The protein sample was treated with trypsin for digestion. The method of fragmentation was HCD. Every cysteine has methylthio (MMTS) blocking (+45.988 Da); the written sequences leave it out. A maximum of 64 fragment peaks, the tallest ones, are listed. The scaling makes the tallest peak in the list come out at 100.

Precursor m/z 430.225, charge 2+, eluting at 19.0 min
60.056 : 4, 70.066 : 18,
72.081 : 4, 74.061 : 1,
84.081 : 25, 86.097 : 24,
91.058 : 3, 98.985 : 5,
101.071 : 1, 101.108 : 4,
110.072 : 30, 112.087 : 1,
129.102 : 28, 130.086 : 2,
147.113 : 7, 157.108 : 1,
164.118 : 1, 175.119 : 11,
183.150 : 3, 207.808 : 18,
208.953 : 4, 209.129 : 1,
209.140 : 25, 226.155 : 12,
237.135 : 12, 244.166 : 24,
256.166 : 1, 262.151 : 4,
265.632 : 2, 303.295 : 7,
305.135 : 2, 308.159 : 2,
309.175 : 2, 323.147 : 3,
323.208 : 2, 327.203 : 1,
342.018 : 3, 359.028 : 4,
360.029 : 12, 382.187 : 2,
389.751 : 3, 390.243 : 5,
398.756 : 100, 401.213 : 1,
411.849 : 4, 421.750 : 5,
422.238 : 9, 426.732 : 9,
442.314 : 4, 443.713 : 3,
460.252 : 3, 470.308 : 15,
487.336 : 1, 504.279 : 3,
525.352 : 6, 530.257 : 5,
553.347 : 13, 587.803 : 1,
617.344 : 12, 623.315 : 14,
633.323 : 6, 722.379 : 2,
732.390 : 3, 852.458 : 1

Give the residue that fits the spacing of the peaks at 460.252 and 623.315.
For a gap of 163.063, the match is tyrosine (Y), with residue mass 163.063.

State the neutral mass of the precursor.
Evaluating 2 × (m/z − 1.00728) gives 858.435 Da.

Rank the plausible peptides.
  HVYVADR | 95%

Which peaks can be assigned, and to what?
72.081 is immonium V; 110.072 is immonium H; 112.087 is immonium R-NH3; 157.108 is y1-H2O; 175.119 is y1; 209.140 is a2; 237.135 is b2; 382.187 is b3-H2O; 460.252 is y4; 623.315 is y5; 722.379 is y6

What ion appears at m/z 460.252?
That peak, m/z 460.252, is y4: the last 4 residues (VADR), charge 1+.

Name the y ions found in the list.
y1, y4, y5 and y6.

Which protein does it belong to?
Pleckstrin homology domain containing, family A member 5 (Plekha5, E9Q6H8), residues 594 to 600.

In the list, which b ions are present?
b2.